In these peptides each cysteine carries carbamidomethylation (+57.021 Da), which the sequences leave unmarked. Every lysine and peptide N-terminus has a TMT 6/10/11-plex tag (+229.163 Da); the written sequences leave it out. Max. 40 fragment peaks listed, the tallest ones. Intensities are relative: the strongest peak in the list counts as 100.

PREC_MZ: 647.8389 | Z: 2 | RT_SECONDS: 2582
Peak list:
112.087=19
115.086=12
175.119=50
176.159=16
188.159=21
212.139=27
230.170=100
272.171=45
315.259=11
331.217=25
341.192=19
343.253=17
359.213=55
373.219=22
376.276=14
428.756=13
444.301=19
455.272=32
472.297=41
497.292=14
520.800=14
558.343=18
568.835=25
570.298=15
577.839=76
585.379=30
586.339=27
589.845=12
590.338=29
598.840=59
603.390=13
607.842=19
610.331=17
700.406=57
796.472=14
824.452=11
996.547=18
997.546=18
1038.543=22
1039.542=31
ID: ELEVRS(ph)PR
Estimated confidence: 99%
Next best: -
Modifications: phosphorylation on S6 | Molecular formula: C49[13C]4H93N15[15N]O19P | Mass error: -1.0 ppm | Bonds covered: 6 of 7 | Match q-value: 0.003 | From protein: Dolichol-phosphate mannosyltransferase subunit 1 (DPM1, O60762) | Protein's organism: Homo sapiens
Marked peaks:
ion	m/z
y1	175.119
y2	272.171
b1	359.213
b2	472.297
b4	700.406
b5^2	428.756
y3-98	341.192
y4-98	497.292
a1	331.217
a2	444.301
R-17 immonium	112.087
cleaved tag	230.170

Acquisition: The sample was sourced from Homo sapiens. Sample conditions: strain: KKU-213; material: biliary tract cancer cells; extract: IMAC phosphopeptide enrichment. The protease used was trypsin. These spectra were measured on Q Exactive.